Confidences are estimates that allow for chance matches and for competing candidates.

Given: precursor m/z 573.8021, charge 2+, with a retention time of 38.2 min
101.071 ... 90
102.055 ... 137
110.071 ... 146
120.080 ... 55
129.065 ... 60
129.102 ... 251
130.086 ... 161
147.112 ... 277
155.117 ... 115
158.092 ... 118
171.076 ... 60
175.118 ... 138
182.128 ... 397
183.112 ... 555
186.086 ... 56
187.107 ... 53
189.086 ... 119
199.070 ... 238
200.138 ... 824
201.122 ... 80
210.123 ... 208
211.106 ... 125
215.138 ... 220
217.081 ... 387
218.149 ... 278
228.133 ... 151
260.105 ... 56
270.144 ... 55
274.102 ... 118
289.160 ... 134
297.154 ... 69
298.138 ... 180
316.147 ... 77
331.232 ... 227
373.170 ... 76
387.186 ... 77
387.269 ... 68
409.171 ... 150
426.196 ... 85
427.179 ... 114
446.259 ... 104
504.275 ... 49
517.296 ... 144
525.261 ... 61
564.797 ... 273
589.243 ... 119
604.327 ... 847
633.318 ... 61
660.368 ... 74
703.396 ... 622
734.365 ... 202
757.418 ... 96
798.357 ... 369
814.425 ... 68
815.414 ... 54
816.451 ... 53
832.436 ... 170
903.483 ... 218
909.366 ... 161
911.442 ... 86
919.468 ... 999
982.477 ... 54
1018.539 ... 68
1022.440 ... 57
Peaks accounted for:
147.112,y1 +K
218.149,y2 +A
331.232,y3 +I
446.259,y4 +D
517.296,y5 +A
604.327,y6 +S
703.396,y7 +V
832.436,y8 +E
919.468,y9 +S
1018.539,y10 +V
228.133,b2 +QV
129.102,y1-H2O
130.086,y1-NH3
201.122,y2-NH3
814.425,y8-H2O
815.414,y8-NH3
210.123,b2-H2O
211.106,b2-NH3
297.154,b3-H2O
298.138,b3-NH3
426.196,b4-H2O
427.179,b4-NH3
525.261,b5-H2O
798.357,b8-H2O
911.442,b9-H2O
982.477,b10-H2O
101.071,a1
200.138,a2
564.797,prec-H2O^2
187.107,internal-VS
189.086,internal-SE-CO
199.070,internal-SE-H2O
217.081,internal-SE
274.102,internal-SAD
316.147,internal-VSE
373.170,internal-VSAD
387.186,internal-EVSA
102.055,immonium E
Proposed sequence: QVSEVSADIAK
Probability: 0.99
Competing matches: -
PTMs: none
Molecular formula: C48H83N13O19
Calculated monoisotopic mass: 1145.5928 Da
Mass error: -2.8 ppm
Matched intensity: 71%
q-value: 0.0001
Neutral mass: 1145.590 Da
Stretches of unproven order: none

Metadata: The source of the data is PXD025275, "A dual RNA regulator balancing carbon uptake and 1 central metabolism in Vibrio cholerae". Sample source (organism): Vibrio cholerae O1 biovar El Tor str. N16961. Sample details: material: cell lysate immunoprecipitate; genotype: wild type with SPA-tagged vcdP over-expression plasmid; treatment: anti-FLAG pull-down; medium: LB; time: mid-log phase. The peptides result from digestion with trypsin. The instrument was Q Exactive Plus, and the fragmentation method was HCD.